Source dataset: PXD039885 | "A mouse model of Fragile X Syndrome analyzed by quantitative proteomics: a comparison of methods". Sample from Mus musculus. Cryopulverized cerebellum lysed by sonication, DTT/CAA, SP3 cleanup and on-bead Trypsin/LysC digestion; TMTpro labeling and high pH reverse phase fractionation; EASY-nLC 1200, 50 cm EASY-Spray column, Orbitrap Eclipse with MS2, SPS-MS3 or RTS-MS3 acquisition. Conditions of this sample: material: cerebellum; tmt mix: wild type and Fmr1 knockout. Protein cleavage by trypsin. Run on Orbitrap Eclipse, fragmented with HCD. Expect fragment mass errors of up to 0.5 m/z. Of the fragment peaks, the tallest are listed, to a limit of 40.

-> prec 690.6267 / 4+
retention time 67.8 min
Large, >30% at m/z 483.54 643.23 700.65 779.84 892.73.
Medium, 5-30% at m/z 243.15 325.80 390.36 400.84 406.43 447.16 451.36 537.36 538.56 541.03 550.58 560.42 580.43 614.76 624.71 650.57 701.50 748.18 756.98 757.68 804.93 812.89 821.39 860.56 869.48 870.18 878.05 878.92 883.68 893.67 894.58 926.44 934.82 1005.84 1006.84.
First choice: [+304.2071]-TMLELLNQLDGFDSRGDVK[+304.2071] [99%]
Modifications: a TMTpro tag on the N-terminus and a TMTpro tag on K19
Chemical formula: C108[13C]14H201N27[15N]4O38S
Intensity explained: 76%
From protein: 26S proteasome regulatory subunit 4 (Psmc1, P62192)
Position in protein: 308-326
Interpreted peaks: 406.43 = b1; 447.16 = b5++; 451.36 = y1; 483.54 = y6++; 537.36 = b2; 538.56 = b2 13C; 541.03 = y7++; 550.58 = y2; 614.76 = y8++; 624.71 = b8++; 643.23 = y9++; 650.57 = b3; 700.65 = y10++; 748.18 = y11-H2O++; 756.98 = y11++; 779.84 = b4 or y18-H2O+++; 821.39 = y12++; 860.56 = y5-H2O; 878.05 = y13++; 892.73 = b5; 893.67 = b5 13C; 934.82 = y14++; 1005.84 = b6; 1006.84 = b6 13C